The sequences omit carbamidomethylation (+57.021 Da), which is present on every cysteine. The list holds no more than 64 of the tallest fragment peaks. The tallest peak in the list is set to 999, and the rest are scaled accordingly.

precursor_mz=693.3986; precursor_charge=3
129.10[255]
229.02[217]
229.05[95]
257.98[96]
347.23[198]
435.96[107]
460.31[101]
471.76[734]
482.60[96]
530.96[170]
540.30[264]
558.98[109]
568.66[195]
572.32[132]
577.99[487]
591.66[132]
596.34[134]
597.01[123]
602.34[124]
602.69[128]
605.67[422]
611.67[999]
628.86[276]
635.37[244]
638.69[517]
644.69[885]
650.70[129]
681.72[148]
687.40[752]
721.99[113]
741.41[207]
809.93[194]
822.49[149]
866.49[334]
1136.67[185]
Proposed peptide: KRAVSREDSVKPGAHLTVK
Estimated confidence: high, 90%
PTMs: none
Formula: C89H156N30O27
Calculated mass: 2077.1756 Da
Explained intensity: 34%
From protein: Heterogeneous nuclear ribonucleoprotein A3 (HNRNPA3, P51991)
Residues: 108-126
Protein's organism: Homo sapiens
Precursor neutral mass: 2077.174 Da
Order not fixed by the main ion series: R2-D8, S9-K11, P12-A14, T17-K19
Fragment assignments:
129.10[255] "y1-H2O"
229.02[217] "unknown"
229.05[95] "unknown"
257.98[96] "unknown"
347.23[198] "y3"
435.96[107] "unknown"
460.31[101] "y4"
471.76[734] "b8++"
482.60[96] "unknown"
530.96[170] "unknown"
540.30[264] "unknown"
558.98[109] "unknown"
568.66[195] "unknown"
572.32[132] "unknown"
577.99[487] "unknown"
591.66[132] "unknown"
596.34[134] "unknown"
597.01[123] "unknown"
602.34[124] "unknown"
602.69[128] "unknown"
605.67[422] "unknown"
611.67[999] "unknown"
628.86[276] "b11++"
635.37[244] "unknown"
638.69[517] "unknown"
644.69[885] "unknown"
650.70[129] "y18+++"
681.72[148] "unknown"
687.40[752] "precursor-H2O+++"
721.99[113] "unknown"
741.41[207] "b14++"
809.93[194] "b15++"
822.49[149] "y8"
866.49[334] "unknown"
1136.67[185] "y11"

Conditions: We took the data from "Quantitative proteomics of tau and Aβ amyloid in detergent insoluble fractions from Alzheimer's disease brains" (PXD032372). Sampled organism(s): Homo sapiens. Conditions of this sample: material: frontal cortex; clinical group: Alzheimer's disease. The protein sample was treated with Lys-N for digestion. For these measurements the instrument was Orbitrap Eclipse and fragmentation was done by HCD.